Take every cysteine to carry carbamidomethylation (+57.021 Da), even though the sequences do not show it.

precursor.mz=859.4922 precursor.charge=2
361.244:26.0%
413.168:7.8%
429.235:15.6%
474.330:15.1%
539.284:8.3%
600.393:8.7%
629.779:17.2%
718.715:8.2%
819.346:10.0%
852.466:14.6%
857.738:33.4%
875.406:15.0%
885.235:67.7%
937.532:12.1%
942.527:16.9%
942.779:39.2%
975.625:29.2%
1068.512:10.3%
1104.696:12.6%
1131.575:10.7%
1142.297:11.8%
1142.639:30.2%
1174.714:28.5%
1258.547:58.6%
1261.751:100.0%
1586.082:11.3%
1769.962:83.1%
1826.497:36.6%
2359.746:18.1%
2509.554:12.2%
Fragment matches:
m/z 361.244: y3
m/z 474.330: y4
m/z 975.625: y8
m/z 1131.575: b10
m/z 1174.714: y10
m/z 1261.751: y11
Suggested sequence: IDDLSAQFLQIITLK
How sure: probable
Error: +2.1 ppm; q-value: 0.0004; Measured neutral mass: 1716.970 Da; Order taken from the database: I1-L4, A6-Q7, F8-Q10, T13-K15

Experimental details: Proteins were cut into peptides with trypsin.